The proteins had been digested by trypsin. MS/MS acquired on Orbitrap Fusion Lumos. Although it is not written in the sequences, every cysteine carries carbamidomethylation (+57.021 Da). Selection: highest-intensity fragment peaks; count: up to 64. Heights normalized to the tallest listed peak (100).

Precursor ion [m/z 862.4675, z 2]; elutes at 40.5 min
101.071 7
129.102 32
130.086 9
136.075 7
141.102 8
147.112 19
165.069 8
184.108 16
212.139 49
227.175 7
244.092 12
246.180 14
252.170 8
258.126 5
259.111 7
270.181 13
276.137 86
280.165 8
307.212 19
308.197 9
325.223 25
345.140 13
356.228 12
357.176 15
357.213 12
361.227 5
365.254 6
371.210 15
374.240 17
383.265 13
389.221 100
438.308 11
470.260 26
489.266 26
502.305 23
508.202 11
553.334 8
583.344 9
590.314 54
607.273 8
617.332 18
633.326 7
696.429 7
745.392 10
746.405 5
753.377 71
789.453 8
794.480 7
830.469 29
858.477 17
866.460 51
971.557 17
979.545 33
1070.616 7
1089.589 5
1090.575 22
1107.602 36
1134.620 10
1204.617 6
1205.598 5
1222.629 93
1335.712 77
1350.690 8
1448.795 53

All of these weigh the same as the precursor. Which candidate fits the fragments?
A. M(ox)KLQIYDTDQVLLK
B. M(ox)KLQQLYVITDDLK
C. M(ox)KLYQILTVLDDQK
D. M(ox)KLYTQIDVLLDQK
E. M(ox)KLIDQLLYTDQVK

The answer is M(ox)KLIDQLLYTDQVK, option E. Series b and y, matched ions: 5 for A, 5 for B, 5 for C, 6 for D and 21 for E.

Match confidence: 99%
Ions assigned:
ion	m/z
imm Q	101.071
y1-H2O	129.102
y1-NH3	130.086
imm Y	136.075
y1	147.112
b2-CH4SO	212.139
int(LI)	227.175
int(DQ)	244.092
y2	246.180
b2-H2O	258.126
b2-NH3	259.111
b2	276.137
b3-CH4SO	325.223
int(TDQ)	345.140
y3-H2O	356.228
int(IDQ)	357.176
y3-NH3	357.213
a3	361.227
b3-H2O	371.210
y3	374.240
b3	389.221
b4-CH4SO	438.308
int(LIDQ)	470.260
y4	489.266
b4	502.305
int(YTDQ)	508.202
b5-CH4SO	553.334
y5	590.314
b5	617.332
b6	745.392
y6	753.377
b7-CH4SO	794.480
precursor-CH4SO++	830.469
b7	858.477
y7	866.460
b8	971.557
y8	979.545
b9-CH4SO	1070.616
y9-H2O	1089.589
y9-NH3	1090.575
y9	1107.602
b9	1134.620
y10-H2O	1204.617
y10-NH3	1205.598
y10	1222.629
y11	1335.712
b11	1350.690
y12	1448.795